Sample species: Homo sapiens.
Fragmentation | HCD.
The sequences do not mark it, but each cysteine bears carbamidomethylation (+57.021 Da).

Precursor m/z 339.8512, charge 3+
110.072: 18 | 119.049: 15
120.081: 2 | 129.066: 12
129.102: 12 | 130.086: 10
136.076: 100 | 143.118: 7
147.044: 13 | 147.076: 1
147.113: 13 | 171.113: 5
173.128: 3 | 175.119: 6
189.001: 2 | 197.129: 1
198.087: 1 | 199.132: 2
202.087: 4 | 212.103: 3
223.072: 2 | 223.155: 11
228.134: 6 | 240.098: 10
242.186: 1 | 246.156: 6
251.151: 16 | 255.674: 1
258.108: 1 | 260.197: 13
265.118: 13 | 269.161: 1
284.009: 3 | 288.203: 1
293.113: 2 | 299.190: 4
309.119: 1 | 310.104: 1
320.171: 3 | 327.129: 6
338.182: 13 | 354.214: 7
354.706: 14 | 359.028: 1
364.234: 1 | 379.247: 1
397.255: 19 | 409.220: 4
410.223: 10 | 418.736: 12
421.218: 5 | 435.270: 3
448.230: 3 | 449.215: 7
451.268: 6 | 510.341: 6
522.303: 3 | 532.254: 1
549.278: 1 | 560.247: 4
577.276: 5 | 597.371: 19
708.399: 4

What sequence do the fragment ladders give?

Neutral mass 1016.532 Da (precursor m/z 339.8512, 3+).

y-ion ladder, read starting at the C-terminus, from H2O plus a proton (19.018):
y1 147.113: +128.095 = K
y2 260.197: +113.084 = L/I
y3 397.255: +137.058 = H
y4 510.341: +113.086 = L/I
y5 597.371: +87.030 = S
Step from the final y ion to the whole peptide (MH+): 420.17 = an open gap

So far the sequence reads {420.17}SLHLK, with masses in place of the unread parts. I and L are not distinguished.

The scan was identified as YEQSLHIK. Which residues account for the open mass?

YEQ weighs 420.164, for the gap of 420.17.
Whole peptide: calculated 1016.529 Da, measured 1016.532.

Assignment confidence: 0.99
Peak assignments: 136.08 is immonium Y, 597.37 is y5, 397.26 is y3, 110.07 is immonium H, 251.15 is internal-LH, 354.71 is y6-17^2, 147.11 is y1, 265.12 is a2, 338.18 is internal-SLH, 260.20 is y2, 129.10 is y1-18, 418.74 is y7-18^2, 223.16 is internal-LH-28, 240.10 is internal-EQ-18, 130.09 is y1-17, 354.21 is y6-18^2, 451.27 is internal-SLHI, 510.34 is y4, 708.40 is y6-17, 299.19 is y5^2, 320.17 is internal-SLH-18, 199.13 is y3^2, 293.11 is b2, 364.23 is internal-LHI, 242.19 is y2-18, 258.11 is internal-EQ, 379.25 is y3-18, 255.67 is y4^2